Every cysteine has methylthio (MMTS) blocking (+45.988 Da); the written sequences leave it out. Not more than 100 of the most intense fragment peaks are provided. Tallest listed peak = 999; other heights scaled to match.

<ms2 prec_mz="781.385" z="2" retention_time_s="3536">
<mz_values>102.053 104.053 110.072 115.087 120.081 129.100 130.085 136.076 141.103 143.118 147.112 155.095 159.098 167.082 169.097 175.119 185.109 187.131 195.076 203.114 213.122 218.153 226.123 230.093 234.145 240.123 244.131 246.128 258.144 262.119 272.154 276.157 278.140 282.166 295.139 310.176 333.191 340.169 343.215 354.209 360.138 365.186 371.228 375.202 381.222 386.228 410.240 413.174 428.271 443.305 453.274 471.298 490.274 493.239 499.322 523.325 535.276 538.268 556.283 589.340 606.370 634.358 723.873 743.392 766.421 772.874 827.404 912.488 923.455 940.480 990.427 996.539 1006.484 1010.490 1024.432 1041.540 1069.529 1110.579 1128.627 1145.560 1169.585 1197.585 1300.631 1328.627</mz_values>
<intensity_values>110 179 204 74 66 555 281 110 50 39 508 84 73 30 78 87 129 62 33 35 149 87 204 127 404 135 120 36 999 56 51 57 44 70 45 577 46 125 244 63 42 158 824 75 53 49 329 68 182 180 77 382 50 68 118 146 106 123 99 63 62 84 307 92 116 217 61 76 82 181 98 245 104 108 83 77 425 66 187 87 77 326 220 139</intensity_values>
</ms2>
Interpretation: DNGIRPSSLEQMSK (99%)
PTMs: none; Chemical formula: C63H108N20O24S; Calculated mass: 1560.7566 Da; Protein: Trifunctional enzyme subunit beta, mitochondrial (HADHB, A0A8V0YB71); Location: 298-311; Measured neutral mass: 1560.755 Da; Residues whose order the peaks leave open: N2-R5, P6-S8
Peak labels:
m/z 147.112: y1
m/z 234.145: y2
m/z 365.186: y3
m/z 493.239: y4
m/z 1006.484: y9
m/z 723.873: y13^2
m/z 556.283: b5
m/z 827.404: b8
m/z 940.480: b9
m/z 1069.529: b10
m/z 535.276: b10^2
m/z 1197.585: b11
m/z 1328.627: b12
m/z 130.085: y1-NH3
m/z 1145.560: y10-NH3
m/z 538.268: b5-H2O
m/z 923.455: b9-NH3
m/z 912.488: a9
m/z 1169.585: a11
m/z 1300.631: a12
m/z 772.874: precursor-NH3^2
m/z 104.053: Imm-M

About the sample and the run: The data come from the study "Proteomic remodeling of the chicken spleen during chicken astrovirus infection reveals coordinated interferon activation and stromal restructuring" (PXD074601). The sample was prepared from Gallus gallus. Conditions of this sample: strain: specific-pathogen-free White Leghorn; material: spleen; time: 4 days post-infection. Proteolysis: trypsin. Tandem mass spectra were obtained on Q Exactive.